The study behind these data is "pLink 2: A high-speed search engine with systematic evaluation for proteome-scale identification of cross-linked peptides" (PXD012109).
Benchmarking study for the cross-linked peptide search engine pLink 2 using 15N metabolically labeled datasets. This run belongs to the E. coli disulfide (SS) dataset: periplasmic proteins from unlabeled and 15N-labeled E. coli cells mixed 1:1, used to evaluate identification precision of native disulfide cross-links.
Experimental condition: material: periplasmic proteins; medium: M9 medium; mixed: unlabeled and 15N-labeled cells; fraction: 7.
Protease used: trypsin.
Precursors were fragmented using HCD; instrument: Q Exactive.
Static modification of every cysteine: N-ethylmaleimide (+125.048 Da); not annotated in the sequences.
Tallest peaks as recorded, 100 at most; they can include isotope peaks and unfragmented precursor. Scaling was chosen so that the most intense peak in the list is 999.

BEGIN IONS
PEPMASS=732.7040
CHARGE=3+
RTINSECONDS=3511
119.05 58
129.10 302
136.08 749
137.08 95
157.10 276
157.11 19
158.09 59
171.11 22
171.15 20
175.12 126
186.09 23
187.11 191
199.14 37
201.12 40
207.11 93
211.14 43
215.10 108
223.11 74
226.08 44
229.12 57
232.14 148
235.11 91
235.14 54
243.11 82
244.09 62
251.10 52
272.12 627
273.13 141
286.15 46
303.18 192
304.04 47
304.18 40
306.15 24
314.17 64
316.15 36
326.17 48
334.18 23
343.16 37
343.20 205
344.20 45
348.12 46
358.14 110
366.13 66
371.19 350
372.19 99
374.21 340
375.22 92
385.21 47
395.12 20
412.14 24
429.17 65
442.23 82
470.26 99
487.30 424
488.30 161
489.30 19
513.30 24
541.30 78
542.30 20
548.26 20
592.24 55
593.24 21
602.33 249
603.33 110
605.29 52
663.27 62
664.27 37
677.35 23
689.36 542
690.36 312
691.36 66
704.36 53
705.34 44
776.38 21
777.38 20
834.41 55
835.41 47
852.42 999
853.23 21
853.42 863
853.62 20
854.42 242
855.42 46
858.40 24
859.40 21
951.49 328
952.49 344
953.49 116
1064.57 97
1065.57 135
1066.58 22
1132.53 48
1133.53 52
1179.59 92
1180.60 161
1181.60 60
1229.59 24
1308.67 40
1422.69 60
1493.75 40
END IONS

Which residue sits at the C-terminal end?
Residue: arginine (R).

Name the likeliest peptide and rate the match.
1) GVDVVAYANQDLVYSDLAAGR 99%

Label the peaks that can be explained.
  852.42 y8
  853.42 y8 M+1
  136.08 imm Y
  272.12 b3
  689.36 y7
  487.30 y5
  371.19 b4
  952.49 y9 M+1
  374.21 y4
  951.49 y9
  690.36 y7 M+1
  129.10 a2
  157.10 b2
  602.33 y6
  854.42 y8 M+2
  343.20 a4
  303.18 y3
  187.11 int VD-CO
  488.30 y5 M+1
  232.14 y2
  273.13 b3 M+1
  175.12 y1
  953.49 y9 M+2
  358.14 int NQD
  603.33 y6 M+1
  215.10 int VD
  372.19 b4 M+1
  470.26 b5
  1064.57 y10
  137.08 imm Y M+1
  207.11 int AY-CO
  375.22 y4 M+1
  1179.59 y11
  235.11 int AY
  243.11 int NQ
  541.30 b6
  223.11 int YS-CO
  366.13 int YSD
  691.36 y7 M+2
  429.17 int ANQD
  314.17 int VDV
  244.09 int QD
  158.09 y1-NH3
  229.12 int DL
  834.41 y8-H2O
  704.36 b7
  251.10 int YS
  1133.53 b11 M+1
  1132.53 b11
  385.21 int DVVA
  835.41 y8-H2O M+1
  286.15 y3-NH3
  348.12 int YSD-H2O
  855.42 y8 M+3
  344.20 a4 M+1
  304.18 y3 M+1
  201.12 int DL-CO
  199.14 int VV
  316.15 int SDL
  306.15 int AYA
  513.30 a6
  334.18 int VAY
  186.09 int AN
  171.11 int VA
  171.15 int VV-CO
  542.30 b6 M+1
  489.30 y5 M+2

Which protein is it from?
Lysine/arginine/ornithine-binding periplasmic protein (argT, P09551), residues 156 to 176.